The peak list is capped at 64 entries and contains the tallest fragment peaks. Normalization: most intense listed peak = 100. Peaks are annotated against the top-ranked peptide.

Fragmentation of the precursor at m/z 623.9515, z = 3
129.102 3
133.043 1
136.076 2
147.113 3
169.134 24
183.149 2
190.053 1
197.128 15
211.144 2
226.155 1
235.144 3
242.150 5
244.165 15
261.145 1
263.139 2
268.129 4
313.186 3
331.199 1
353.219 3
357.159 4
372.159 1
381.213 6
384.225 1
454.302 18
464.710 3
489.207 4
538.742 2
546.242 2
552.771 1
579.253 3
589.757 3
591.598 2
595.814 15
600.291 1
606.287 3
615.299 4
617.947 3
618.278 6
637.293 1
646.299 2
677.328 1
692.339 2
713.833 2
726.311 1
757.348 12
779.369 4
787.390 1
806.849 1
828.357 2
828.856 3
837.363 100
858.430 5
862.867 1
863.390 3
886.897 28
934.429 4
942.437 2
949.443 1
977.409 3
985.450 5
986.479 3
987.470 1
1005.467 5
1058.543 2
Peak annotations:
y1 147.113
y5 579.253
y6 692.339
y7 779.369
y8 942.437
y12^2 713.833
y13^2 757.348
y14^2 837.363
y15^2 886.897
y15^3 591.598
b2 197.128
b3 357.159
b5 600.291
b8^2 464.710
b9^2 546.242
b10^2 589.757
b11^2 646.299
b12^2 726.311
y1-H2O 129.102
y14-H2O^2 828.357
y14-NH3^2 828.856
b11-H2O^2 637.293
a2 169.134
precursor-H2O^3 617.947
precursor-NH3^3 618.278
imm. C(cam) 133.043
imm. Y 136.076
ID: PVC(+57.02)SRPAC(+57.02)YSLC(+57.02)SGQK
Probability correct: 0.99
Mods: carbamidomethylation on C3, carbamidomethylation on C8 and carbamidomethylation on C12
Monoisotopic mass: 1868.8332 Da
Matched intensity: 63%
Measured neutral mass: 1868.833 Da
Residues the ladder does not order: P6-C8, S13-Q15

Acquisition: The sample: run type: standard. Fragmentation | HCD. Origin: chemical peptide synthesis.